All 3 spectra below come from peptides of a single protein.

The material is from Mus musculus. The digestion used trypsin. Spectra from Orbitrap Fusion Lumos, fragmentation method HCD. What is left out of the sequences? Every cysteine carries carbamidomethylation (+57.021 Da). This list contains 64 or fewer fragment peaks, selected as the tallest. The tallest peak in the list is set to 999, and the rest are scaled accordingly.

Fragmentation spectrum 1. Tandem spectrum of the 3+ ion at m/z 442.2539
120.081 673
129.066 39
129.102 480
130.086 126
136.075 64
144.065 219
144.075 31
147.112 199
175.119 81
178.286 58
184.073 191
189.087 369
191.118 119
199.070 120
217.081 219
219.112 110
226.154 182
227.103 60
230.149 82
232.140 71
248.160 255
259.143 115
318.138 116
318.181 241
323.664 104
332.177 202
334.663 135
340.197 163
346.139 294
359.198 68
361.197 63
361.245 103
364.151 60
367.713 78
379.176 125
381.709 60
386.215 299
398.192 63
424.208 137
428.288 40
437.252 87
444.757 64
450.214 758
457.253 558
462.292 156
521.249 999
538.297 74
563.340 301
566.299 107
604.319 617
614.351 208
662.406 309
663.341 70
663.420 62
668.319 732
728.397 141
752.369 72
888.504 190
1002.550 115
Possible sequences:
  PPKNPEVTTITK [99%]
Peak annotations:
m/z 129.102: y1-H2O
m/z 130.086: y1-NH3
m/z 147.112: y1
m/z 230.149: y2-H2O
m/z 248.160: y2
m/z 259.143: b5-NH3 2+
m/z 323.664: b6-NH3 2+
m/z 332.177: b6 2+
m/z 340.197: int(PKN)
m/z 361.245: y3
m/z 381.709: b7 2+
m/z 437.252: b4
m/z 444.757: y8 2+
m/z 462.292: y4
m/z 563.340: y5
m/z 614.351: y11 2+
m/z 662.406: y6
m/z 663.341: b6
m/z 888.504: y8
m/z 1002.550: y9

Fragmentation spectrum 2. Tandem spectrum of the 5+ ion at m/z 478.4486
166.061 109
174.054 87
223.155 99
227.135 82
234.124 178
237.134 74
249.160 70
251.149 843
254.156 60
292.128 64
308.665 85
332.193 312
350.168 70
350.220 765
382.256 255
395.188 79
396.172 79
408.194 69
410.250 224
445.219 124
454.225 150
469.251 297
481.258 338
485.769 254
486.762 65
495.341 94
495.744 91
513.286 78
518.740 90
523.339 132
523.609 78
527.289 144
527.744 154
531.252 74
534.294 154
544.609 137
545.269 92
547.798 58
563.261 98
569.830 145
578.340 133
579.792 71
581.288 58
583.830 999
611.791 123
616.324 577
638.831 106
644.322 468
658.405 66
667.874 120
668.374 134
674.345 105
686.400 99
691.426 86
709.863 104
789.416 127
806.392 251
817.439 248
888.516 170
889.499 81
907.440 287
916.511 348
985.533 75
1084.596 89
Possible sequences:
  LHVMYIGRPVPAM(ox)TW(kyn)FHGQK [90%]
Peak annotations:
m/z 223.155: a2
m/z 237.134: int(HV)
m/z 251.149: b2
m/z 292.128: int(TW(kyn))
m/z 308.665: y5 2+
m/z 332.193: y3
m/z 350.220: b3
m/z 395.188: y6-NH3 2+
m/z 408.194: y10 3+
m/z 410.250: int(GRPV)
m/z 445.219: y7-H2O 2+
m/z 454.225: y7 2+
m/z 469.251: y4
m/z 481.258: b4
m/z 485.769: b8 2+
m/z 495.744: y8-CH4SO 2+
m/z 518.740: y8-H2O 2+
m/z 527.744: y8 2+
m/z 534.294: b9 2+
m/z 544.609: y14 3+
m/z 563.261: y9 2+
m/z 579.792: y10-CH4SO 2+
m/z 583.830: b10 2+
m/z 611.791: y10 2+
m/z 616.324: y5
m/z 644.322: b5
m/z 667.874: b12 2+
m/z 668.374: b12 2+ iso1
m/z 806.392: y6
m/z 907.440: y7

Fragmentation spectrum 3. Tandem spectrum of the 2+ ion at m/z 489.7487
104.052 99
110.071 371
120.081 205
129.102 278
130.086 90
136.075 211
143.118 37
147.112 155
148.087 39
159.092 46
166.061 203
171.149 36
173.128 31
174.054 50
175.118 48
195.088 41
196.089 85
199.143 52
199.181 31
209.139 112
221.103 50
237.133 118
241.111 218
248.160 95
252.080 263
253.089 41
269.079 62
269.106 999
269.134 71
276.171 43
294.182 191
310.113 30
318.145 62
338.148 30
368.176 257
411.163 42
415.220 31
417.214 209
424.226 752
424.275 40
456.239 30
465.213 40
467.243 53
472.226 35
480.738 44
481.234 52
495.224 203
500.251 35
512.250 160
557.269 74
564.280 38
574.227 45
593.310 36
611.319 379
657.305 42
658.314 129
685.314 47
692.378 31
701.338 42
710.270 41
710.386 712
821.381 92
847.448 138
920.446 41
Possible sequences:
  MHVVW(diox)FK [90%]
Peak annotations:
m/z 104.052: imm M
m/z 110.071: imm H
m/z 120.081: imm F
m/z 129.102: y1-H2O
m/z 130.086: y1-NH3
m/z 147.112: y1
m/z 159.092: imm W
m/z 171.149: int(VV-CO)
m/z 199.143: int(VV)
m/z 209.139: int(HV-CO)
m/z 237.133: int(HV)
m/z 241.111: a2
m/z 269.106: b2
m/z 276.171: y2-H2O
m/z 294.182: y2
m/z 318.145: int(VW(diox))
m/z 368.176: b3
m/z 417.214: int(VVW(diox))
m/z 424.226: y6 2+
m/z 465.213: int(VW(diox)F)
m/z 467.243: b4
m/z 480.738: parent-H2O 2+
m/z 481.234: parent-NH3 2+
m/z 495.224: y3-NH3
m/z 512.250: y3
m/z 564.280: int(VVW(diox)F)
m/z 593.310: y4-H2O
m/z 611.319: y4
m/z 685.314: b5
m/z 710.386: y5
m/z 847.448: y6

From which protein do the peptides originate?
Titin (Ttn, A2ASS6).